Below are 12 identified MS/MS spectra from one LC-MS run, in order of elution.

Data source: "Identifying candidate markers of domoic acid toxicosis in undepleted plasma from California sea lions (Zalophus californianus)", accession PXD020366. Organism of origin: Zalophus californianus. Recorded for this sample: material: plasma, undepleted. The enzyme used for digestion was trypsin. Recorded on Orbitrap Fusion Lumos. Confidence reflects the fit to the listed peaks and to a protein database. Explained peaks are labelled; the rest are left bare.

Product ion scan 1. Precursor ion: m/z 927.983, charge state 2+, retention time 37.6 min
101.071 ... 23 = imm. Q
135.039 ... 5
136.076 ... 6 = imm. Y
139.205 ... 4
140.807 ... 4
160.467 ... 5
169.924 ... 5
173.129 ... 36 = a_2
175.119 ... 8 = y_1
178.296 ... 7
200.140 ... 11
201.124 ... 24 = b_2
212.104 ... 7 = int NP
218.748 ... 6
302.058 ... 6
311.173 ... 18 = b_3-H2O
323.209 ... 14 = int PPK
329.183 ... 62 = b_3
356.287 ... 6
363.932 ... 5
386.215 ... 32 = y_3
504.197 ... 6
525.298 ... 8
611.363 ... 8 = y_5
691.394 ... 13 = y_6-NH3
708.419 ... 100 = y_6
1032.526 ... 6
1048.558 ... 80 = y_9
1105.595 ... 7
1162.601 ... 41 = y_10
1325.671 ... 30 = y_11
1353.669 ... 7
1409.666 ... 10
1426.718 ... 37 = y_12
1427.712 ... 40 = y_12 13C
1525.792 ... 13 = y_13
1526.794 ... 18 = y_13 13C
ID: SIQVTYNPNEPPKPNR at M+1
Est. probability: 0.99
Explained intensity: 85% | Source protein: Fibrinogen gamma chain (FGG, A0A6J2DFB1) | Measured neutral mass: 1853.951 Da (M+1 peak)

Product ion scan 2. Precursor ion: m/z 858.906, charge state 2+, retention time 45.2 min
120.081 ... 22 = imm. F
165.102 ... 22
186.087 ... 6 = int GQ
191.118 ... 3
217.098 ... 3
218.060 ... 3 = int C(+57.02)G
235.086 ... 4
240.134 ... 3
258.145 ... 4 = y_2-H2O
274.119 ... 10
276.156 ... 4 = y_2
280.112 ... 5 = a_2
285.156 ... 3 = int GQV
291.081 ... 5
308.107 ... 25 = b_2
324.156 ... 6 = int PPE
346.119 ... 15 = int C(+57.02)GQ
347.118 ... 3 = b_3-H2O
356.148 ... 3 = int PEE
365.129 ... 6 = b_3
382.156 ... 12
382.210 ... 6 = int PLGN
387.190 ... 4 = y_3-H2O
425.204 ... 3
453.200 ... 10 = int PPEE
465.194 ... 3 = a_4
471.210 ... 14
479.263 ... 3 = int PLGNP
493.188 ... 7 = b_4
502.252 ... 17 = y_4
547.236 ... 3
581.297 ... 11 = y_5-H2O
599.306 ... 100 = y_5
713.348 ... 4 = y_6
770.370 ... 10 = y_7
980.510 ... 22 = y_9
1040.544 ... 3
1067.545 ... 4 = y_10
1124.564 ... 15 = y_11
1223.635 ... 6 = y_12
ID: FC(+57.02)GQVGSPLGNPPEEK at M+1
Est. probability: 0.99
Explained intensity: 80% | Source protein: Complement C1r subcomponent (C1R, A0A6J2D1F9) | Measured neutral mass: 1715.797 Da (M+1 peak)

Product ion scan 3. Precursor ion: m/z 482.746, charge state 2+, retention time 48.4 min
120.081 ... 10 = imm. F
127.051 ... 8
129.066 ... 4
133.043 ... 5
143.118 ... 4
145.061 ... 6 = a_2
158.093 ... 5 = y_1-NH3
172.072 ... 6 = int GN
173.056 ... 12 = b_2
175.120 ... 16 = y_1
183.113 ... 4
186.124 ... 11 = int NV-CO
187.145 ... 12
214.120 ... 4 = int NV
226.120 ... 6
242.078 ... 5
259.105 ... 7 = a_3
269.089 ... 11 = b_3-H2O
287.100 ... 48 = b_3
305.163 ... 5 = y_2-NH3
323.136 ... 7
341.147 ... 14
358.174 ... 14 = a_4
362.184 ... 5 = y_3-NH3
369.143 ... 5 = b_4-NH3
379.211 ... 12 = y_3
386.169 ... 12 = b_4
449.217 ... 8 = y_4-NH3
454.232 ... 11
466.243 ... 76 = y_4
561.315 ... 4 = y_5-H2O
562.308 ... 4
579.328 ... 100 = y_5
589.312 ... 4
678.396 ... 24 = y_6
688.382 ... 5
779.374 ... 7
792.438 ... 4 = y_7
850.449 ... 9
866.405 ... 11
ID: N(+0.98)GNVISGFR
Est. probability: 0.90
Explained intensity: 77% | Source protein: C4b-binding protein alpha chain isoform X1 (C4BPA, A0A6J2ESF8) | Measured neutral mass: 963.477 Da

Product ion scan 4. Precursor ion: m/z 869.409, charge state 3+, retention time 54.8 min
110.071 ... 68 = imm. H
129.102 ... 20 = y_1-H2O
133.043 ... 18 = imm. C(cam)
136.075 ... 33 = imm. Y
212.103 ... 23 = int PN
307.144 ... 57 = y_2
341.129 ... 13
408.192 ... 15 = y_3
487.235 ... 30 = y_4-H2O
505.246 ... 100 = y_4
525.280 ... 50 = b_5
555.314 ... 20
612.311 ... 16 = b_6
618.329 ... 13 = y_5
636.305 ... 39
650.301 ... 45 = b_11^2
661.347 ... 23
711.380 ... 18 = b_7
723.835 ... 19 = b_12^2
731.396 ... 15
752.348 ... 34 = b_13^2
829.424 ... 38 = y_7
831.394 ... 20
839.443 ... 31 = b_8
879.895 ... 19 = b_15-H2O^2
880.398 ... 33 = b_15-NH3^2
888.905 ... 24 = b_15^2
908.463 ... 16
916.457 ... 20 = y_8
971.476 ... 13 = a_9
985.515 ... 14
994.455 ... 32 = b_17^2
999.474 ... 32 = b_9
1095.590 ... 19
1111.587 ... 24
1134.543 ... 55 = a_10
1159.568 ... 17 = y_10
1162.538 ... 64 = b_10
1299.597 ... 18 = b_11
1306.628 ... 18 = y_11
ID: RVGPDSVQC(+57.02)YHFGWSPNLPTC(+57.02)K at M+1
Est. probability: 0.99
Explained intensity: 83% | Source protein: Complement factor H isoform X1 (CFH, A0A6P9ETT6) | Measured neutral mass: 2605.205 Da (M+1 peak)

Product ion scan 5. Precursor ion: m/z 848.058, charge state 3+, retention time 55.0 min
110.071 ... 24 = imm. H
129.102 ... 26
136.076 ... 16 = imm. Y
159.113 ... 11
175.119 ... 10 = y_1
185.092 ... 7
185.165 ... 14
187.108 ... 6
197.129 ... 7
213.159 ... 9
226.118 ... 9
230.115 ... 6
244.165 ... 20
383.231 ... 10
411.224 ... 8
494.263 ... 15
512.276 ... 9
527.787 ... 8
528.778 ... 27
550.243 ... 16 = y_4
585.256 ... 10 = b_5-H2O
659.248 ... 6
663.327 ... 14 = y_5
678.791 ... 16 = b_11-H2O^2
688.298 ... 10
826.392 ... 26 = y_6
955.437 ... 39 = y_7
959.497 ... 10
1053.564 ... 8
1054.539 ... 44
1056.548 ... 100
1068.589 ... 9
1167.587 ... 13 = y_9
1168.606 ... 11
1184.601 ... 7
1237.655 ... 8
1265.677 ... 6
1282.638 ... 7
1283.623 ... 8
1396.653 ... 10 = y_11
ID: ETDKEIYEHNDLVEYIC(+57.02)NTR at M+1
Est. probability: 0.90
Explained intensity: 31% | Source protein: Complement factor H isoform X1 (CFH, A0A6P9ETT6) | Measured neutral mass: 2541.152 Da (M+1 peak)

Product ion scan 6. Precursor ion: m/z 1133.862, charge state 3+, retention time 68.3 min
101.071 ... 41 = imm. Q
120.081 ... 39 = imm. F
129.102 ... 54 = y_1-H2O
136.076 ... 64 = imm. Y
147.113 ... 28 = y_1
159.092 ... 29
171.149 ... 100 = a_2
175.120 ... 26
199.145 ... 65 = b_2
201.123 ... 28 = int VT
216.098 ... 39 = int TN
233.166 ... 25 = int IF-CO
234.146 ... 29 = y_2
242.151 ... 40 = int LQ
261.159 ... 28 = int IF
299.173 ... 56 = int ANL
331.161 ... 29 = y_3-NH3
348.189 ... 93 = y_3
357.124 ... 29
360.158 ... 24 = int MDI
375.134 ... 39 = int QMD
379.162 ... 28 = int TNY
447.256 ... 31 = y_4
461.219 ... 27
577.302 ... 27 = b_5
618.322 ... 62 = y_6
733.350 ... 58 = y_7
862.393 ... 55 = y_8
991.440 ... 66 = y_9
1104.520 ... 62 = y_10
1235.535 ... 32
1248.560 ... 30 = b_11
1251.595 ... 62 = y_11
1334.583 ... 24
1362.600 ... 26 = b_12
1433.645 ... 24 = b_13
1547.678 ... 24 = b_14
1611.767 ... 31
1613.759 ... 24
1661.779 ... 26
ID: VVTNYFSAHDNNANLQMDIFLEEDGNVNSK at M+1
Est. probability: 0.98
Explained intensity: 85% | Source protein: Coagulation factor XIII A chain (F13A1, A0A6J2DP54) | Measured neutral mass: 3398.564 Da (M+1 peak)

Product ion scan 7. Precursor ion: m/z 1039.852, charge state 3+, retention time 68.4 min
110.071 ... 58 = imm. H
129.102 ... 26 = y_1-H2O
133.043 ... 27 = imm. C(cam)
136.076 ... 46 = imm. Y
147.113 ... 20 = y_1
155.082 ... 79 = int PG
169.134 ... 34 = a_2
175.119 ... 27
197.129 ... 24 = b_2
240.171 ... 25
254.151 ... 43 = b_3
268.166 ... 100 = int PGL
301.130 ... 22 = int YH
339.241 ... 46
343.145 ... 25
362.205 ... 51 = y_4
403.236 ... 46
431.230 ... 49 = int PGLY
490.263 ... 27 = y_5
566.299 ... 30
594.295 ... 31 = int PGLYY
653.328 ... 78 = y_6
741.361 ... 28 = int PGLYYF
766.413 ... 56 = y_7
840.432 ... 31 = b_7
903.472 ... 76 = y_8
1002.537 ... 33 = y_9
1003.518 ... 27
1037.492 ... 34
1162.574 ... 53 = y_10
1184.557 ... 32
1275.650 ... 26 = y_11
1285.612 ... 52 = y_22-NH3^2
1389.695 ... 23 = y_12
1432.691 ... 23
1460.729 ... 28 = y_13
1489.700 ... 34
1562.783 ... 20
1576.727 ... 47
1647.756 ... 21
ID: VPGLYYFVYHTSQTANLC(+57.02)VHLYQSGAK at M+1
Est. probability: 0.98
Explained intensity: 72% | Source protein: Complement C1q subcomponent subunit C (C1QC, A0A6P9FJZ0) | Measured neutral mass: 3116.534 Da (M+1 peak)

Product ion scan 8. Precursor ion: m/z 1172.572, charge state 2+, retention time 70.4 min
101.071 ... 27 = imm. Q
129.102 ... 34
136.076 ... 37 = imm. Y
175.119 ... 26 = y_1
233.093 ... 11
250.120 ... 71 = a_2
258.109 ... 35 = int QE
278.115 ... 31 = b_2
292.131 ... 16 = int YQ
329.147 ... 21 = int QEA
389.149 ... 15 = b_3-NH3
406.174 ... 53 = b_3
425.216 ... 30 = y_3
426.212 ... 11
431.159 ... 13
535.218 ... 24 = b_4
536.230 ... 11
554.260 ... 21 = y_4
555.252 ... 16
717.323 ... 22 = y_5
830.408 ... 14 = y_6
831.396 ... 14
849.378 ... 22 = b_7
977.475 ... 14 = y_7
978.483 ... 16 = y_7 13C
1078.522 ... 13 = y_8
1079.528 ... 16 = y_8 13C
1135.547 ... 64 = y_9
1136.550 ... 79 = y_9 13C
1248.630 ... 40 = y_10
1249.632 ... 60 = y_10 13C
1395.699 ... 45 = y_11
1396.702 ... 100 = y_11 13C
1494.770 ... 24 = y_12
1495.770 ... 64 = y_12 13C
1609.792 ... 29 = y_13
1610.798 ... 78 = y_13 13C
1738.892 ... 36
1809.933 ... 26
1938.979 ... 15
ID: NYQEAKDVFLGTFLYEYSR at M+1
Est. probability: 0.99
Explained intensity: 86% | Source protein: Albumin (ALB, A0A6J2DJK1) | Measured neutral mass: 2343.129 Da (M+1 peak)

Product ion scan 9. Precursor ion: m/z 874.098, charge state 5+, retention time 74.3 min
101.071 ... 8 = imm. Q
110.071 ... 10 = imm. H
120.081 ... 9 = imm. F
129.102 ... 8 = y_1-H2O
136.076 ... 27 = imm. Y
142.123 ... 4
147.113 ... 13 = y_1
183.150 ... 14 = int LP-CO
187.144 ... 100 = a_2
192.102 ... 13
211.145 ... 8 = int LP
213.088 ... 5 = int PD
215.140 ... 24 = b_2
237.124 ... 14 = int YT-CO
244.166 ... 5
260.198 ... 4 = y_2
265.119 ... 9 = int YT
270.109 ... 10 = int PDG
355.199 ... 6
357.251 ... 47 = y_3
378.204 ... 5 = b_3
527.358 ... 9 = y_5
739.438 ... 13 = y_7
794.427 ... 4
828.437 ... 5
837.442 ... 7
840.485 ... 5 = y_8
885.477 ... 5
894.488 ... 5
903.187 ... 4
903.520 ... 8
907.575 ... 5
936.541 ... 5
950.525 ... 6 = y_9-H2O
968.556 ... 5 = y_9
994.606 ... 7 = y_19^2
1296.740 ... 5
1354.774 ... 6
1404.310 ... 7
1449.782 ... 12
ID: TIYTPGSTVLYRIFTVDHSLLPVGRSVIVVIQTPDGIPIK at M+1
Est. probability: 0.90
Explained intensity: 77% | Source protein: Complement C3 (C3, A0A6J2C6Z1) | Measured neutral mass: 4365.454 Da (M+1 peak)

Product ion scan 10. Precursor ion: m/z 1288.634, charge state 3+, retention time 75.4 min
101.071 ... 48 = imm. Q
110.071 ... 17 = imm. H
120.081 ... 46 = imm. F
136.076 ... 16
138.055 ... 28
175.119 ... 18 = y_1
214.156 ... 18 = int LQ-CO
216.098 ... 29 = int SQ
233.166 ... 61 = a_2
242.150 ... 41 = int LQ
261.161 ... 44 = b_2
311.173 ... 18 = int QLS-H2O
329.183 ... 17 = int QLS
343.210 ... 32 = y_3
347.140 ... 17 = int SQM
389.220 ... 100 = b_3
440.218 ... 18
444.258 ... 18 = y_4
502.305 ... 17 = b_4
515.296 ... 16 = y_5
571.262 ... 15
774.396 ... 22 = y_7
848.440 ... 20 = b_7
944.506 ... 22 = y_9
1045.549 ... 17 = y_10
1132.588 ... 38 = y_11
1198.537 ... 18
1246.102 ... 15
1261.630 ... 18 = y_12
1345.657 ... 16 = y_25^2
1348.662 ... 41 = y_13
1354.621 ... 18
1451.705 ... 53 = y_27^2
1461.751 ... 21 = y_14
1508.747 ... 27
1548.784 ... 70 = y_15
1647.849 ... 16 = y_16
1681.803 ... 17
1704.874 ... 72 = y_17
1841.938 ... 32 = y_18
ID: FLQLSQMLPDSLTTWEMHGVSLSESTGLC(+57.02)VATPAR at M+1
Est. probability: 0.99
Explained intensity: 85% | Source protein: Complement C4-B-like (LOC113927201, A0A6J2DQU4) | Measured neutral mass: 3862.880 Da (M+1 peak)

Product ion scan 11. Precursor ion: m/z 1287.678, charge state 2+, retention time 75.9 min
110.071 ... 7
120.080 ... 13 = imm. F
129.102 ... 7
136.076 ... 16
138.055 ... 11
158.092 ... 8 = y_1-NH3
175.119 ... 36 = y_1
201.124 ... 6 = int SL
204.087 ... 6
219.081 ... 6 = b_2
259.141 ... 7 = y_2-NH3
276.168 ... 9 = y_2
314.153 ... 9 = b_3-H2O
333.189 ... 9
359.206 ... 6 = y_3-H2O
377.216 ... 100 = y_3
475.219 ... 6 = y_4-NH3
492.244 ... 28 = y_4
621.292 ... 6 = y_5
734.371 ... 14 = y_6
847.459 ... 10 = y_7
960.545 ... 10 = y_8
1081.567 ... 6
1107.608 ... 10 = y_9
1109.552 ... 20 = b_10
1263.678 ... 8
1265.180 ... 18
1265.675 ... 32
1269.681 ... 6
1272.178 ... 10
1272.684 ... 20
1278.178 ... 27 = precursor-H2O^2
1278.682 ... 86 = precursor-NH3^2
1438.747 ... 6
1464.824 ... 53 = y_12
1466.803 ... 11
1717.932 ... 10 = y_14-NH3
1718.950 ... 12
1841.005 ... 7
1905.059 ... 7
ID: MSLSSFSVNRPFLFLILEDTTR at M+1
Est. probability: 0.99
Explained intensity: 71% | Source protein: Alpha-2-antiplasmin isoform X1 (SERPINF2, A0A6J2B382) | Measured neutral mass: 2573.341 Da (M+1 peak)

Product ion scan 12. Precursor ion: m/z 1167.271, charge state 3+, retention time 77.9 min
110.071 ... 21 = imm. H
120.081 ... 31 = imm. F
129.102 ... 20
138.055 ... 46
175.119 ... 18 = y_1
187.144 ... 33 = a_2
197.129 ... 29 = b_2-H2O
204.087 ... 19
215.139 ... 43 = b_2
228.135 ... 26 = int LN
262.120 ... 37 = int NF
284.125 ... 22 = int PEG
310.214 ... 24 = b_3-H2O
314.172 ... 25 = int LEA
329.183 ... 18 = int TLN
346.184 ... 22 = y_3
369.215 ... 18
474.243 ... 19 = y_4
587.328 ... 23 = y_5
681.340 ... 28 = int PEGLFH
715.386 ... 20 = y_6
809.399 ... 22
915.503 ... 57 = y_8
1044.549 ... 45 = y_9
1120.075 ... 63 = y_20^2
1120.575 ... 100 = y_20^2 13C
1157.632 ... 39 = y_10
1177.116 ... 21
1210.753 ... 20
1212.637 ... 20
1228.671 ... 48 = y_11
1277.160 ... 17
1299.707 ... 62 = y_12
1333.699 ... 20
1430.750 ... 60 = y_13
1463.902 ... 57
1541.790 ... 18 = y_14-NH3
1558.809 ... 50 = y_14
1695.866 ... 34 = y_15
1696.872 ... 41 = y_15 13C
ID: LTLNFNMLEALPEGLFHQMAALESLQLQGNR at M+1
Est. probability: 0.95
Explained intensity: 79% | Source protein: Carboxypeptidase N subunit 2 (CPN2, A0A6J2CIZ2) | Measured neutral mass: 3498.791 Da (M+1 peak)